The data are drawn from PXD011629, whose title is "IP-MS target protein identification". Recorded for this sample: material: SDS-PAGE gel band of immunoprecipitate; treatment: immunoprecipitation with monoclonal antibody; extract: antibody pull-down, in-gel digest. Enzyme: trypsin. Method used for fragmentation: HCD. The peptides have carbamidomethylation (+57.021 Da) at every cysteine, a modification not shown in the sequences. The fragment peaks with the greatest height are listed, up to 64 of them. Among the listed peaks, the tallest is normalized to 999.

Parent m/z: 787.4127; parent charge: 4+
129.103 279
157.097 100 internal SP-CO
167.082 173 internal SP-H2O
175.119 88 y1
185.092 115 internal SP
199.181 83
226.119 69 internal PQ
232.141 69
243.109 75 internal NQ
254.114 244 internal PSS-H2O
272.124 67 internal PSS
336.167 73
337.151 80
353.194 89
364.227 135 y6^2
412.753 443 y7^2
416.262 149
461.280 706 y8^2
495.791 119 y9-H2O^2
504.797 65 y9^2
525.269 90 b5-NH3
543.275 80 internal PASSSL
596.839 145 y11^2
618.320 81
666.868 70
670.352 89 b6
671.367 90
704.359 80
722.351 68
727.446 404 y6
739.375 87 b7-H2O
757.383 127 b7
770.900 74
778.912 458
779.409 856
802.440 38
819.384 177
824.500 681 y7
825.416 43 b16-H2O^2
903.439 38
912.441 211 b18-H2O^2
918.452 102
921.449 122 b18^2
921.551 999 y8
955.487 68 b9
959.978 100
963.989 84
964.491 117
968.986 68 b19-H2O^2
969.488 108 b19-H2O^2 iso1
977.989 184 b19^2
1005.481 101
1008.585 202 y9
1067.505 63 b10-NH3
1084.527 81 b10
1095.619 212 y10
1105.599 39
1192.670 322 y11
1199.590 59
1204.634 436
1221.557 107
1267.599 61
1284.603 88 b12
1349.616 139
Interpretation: EGLKNQSPTEAEKPASSSLPSSPPPQLLTR (90%)
Monoisotopic mass: 3145.6255 Da
Precursor error: -1.2 ppm
Intensity explained: 62%
Bonds covered: 13 of 29
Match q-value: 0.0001
Source protein: Nuclear pore complex protein Nup88 (NUP88, Q99567)
Location: 29-58
Taxon: Homo sapiens
Probably co-isolated: ILGADTSVDLEETGR [z=2] - y2 232.141, y6 704.359, y7 819.384, y8 918.452, y9 1005.481, y11 1221.557, y13 1349.616